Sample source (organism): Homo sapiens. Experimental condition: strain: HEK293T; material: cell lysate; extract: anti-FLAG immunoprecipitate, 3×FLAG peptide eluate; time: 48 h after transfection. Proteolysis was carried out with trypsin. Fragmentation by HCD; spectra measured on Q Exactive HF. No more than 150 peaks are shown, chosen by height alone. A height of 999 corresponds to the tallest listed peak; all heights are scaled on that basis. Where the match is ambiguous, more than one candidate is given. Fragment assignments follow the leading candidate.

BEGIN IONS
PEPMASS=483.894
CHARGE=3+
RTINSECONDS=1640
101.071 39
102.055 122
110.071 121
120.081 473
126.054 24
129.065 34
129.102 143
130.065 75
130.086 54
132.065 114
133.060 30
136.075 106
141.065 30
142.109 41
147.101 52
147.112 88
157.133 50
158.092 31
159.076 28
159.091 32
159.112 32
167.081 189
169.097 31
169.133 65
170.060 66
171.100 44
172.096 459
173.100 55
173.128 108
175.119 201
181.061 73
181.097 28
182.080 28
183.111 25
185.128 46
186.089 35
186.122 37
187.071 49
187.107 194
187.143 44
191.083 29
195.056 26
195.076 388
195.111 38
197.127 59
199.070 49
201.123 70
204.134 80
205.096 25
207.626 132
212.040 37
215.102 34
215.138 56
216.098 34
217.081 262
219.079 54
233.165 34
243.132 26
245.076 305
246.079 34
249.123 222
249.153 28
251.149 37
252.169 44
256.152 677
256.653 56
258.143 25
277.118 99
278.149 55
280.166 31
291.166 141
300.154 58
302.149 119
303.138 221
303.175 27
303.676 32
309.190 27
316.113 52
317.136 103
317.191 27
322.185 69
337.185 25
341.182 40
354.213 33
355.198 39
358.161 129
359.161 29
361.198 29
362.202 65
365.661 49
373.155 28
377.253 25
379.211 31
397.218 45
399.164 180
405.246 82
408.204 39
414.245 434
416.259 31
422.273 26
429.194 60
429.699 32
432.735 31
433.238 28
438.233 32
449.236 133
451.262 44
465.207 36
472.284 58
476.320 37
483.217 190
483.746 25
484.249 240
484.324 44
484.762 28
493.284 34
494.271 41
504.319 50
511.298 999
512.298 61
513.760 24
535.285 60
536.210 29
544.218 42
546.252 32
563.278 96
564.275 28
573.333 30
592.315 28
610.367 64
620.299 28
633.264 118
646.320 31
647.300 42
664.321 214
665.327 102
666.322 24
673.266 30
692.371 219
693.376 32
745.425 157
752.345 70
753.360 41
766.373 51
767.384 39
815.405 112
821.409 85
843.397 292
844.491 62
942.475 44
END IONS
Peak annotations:
  102.055 E immonium
  129.102 y1-H2O
  130.086 y1-NH3
  147.112 y1
  186.122 y2-H2O
  187.107 y2-NH3
  204.134 y2
  217.081 a2
  245.076 b2
  246.079 b2 iso1
  291.166 y3
  358.161 b3
  359.161 b3 iso1
  362.202 y4
  429.194 b4
  449.236 y5
  544.218 b5
  546.252 y6-NH3
  563.278 y6
  646.320 y7-H2O
  647.300 y7-NH3
  664.321 y7
  665.327 y7 iso1
  673.266 b6
Best hit: DELADEITNSASGK [99%]
Modified residues: none
Molecular formula: C58H96N16O27
Calculated mass: 1448.6631 Da
Intensity explained: 19%
Bond coverage: 12 of 13
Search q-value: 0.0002
Protein's organism: Homo sapiens
Neutral mass: 1448.660 Da
Order not fixed by the main ion series: D1-E2